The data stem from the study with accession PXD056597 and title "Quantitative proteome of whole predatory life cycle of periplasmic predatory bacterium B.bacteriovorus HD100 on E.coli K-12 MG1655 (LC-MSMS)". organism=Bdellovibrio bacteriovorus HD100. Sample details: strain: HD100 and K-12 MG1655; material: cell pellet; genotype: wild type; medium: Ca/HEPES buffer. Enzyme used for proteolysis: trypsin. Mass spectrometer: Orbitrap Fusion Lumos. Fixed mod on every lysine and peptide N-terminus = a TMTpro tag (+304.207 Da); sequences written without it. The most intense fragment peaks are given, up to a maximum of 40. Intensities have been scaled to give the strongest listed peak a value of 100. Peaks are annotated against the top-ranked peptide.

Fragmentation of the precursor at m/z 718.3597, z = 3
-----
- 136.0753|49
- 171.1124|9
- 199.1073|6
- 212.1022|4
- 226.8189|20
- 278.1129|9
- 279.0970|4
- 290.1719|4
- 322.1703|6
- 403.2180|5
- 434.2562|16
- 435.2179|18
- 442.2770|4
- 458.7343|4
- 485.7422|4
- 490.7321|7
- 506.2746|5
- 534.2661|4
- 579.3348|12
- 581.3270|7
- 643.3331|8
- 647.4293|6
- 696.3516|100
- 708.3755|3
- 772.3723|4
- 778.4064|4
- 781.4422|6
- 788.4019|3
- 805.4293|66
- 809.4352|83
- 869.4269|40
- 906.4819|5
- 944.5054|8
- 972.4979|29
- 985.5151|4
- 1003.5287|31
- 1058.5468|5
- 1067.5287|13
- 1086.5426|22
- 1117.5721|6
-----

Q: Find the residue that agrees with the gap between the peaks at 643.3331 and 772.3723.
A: The match is glutamate (E): gap 129.0392, residue mass 129.0426.

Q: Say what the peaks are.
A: imm Y = 136.0753 | internal-PT-CO = 171.1124 | internal-PT = 199.1073 | internal-NP = 212.1022 | internal-YN = 278.1129 | y5-CH4SO++ = 290.1719 | y5++ = 322.1703 | y7-CH4SO++ = 403.2180 | b1 = 434.2562 | y7++ = 435.2179 | y4-CH4SO = 442.2770 | y8++ = 485.7422 | y4 = 506.2746 | y9++ = 534.2661 | y5-CH4SO = 579.3348 | b2 = 581.3270 | y5 = 643.3331 | b3 = 696.3516 | y6-CH4SO = 708.3755 | y6 = 772.3723 | a4 = 781.4422 | y7-CH4SO = 805.4293 | b4 = 809.4352 | y7 = 869.4269 | y8-CH4SO = 906.4819 | a5 = 944.5054 | b5 = 972.4979 | y9-CH4SO = 1003.5287 | a6 = 1058.5468 | y9 = 1067.5287 | b6 = 1086.5426 | y10-CH4SO = 1117.5721

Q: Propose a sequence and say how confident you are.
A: EFDLYNPTPEHAM(ox)LR (99%)

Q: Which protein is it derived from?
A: Isovaleryl-CoA dehydrogenase (Bd1201, Q6MNP2), residues 33 to 47.

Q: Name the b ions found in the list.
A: b1, b2, b3, b4, b5 and b6.

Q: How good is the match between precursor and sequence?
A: Error -0.5 ppm vs. calculated m/z 718.3601.